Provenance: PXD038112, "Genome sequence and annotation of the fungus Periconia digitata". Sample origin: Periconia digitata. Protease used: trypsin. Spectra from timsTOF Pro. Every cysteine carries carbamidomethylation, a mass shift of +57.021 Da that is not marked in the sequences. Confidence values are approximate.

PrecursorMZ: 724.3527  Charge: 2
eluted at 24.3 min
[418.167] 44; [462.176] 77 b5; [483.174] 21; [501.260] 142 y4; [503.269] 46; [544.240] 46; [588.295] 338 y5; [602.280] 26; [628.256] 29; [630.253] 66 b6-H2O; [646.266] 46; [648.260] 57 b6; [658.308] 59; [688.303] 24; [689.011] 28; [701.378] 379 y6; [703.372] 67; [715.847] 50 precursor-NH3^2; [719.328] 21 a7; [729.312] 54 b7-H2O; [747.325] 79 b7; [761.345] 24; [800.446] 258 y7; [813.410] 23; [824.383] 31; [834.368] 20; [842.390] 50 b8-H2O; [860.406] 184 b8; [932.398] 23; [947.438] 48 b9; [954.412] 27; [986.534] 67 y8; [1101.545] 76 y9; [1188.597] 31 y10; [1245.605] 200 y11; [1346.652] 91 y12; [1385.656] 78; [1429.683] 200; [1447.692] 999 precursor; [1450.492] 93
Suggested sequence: TTGSDWVISPQEK
Posterior probability: 0.99
PTMs: none; Theoretical neutral mass: 1446.6991 Da; Backbone bonds with an ion: 9 of 12; Source protein: Uncharacterized protein (PDIGIT_LOCUS6694, A0A9W4UCF4); Location: 280-292; Organism: Periconia digitata; Cleavage: one end was not made by the enzyme